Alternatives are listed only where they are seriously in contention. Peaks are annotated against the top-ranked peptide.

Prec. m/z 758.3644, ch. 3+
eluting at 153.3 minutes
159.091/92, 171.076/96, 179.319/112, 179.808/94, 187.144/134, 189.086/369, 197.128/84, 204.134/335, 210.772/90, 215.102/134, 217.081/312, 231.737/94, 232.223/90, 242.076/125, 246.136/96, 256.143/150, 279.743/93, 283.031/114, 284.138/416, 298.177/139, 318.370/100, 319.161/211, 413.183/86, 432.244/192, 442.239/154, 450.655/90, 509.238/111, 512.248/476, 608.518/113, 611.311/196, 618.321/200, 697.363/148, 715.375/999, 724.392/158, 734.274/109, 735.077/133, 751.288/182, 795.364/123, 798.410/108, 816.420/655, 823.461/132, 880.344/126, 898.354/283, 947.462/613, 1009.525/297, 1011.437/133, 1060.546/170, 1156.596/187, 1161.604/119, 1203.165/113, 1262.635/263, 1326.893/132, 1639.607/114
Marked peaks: y(6) at 715.375, y(7) at 816.420, y(8) at 947.462, int PWLD at 512.248, int PW at 284.138, a(2) at 189.086, y(2) at 204.134, b(2) at 217.081, b(8) at 898.354, y(11) at 1262.635, y(3) at 319.161, y(5) at 618.321, y(4) at 432.244, b(7) at 751.288, y(9) at 1060.546, int PW-CO at 256.143, y(6)-H2O at 697.363, b(9) at 1011.437, b(8)-H2O at 880.344, y(7)-H2O at 798.410, imm W at 159.091
Rank 1: DTN[Deamidated]GSQFFITTIMTPWLDGK
Match confidence: high
Mods: deamidation on N3; Chemical formula: C103H153N23O33S; Calculated monoisotopic mass: 2272.0722 Da; Precursor mass error: -0.4 ppm; Intensity explained: 62%; Protein: Peptidyl-prolyl cis-trans isomerase (PPIB, A0A671WUB1); Position in protein: 146-165; Taxon: Sparus aurata; Residues whose order the peaks leave open: D1-T2, N3-F7, G19-K20

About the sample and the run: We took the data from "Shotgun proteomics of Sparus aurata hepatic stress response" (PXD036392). The biological material was derived from Sparus aurata. Conditions of this sample: material: liver; trial: hypoxia; time: 48 h. The protease here was trypsin. The data come from Q Exactive.